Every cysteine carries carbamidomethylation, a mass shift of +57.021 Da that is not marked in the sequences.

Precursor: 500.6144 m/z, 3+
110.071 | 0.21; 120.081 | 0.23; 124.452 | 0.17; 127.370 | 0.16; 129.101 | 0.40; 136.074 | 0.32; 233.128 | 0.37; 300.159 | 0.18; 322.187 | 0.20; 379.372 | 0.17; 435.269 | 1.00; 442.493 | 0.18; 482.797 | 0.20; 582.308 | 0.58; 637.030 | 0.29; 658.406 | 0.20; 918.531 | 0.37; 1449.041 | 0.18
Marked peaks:
ion	m/z
y6	658.406
y8 +PY	918.531
b3 +HLA	322.187
b4 +L	435.269
b5 +M[Oxidation]	582.308
y1-H2O	129.101
imm. H	110.071
imm. Y	136.074
Putative IDs:
1. HLALM[Oxidation]PYVADLLK, highly likely, 90%
Modifications: oxidation on M5
Calculated mass: 1498.8218 Da
Intensity explained: 61%
Cleavages seen: 4 of 12
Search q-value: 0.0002
Species: Flavobacterium johnsoniae
Precursor neutral mass: 1498.821 Da

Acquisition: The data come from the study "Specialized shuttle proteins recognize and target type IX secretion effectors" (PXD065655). Biological source: Flavobacterium johnsoniae. The sample: strain: CJ1827 (streptomycin-resistant derivative of ATCC 17061); material: cell lysate; medium: Casitone Yeast Extract (CYE); extract: anti-GFP co-immunoprecipitation after DSSO cross-linking. The peptides result from digestion with trypsin. The data come from Q Exactive Plus. Processing: isotope clusters collapsed and converted to charge 1; other peaks left as measured.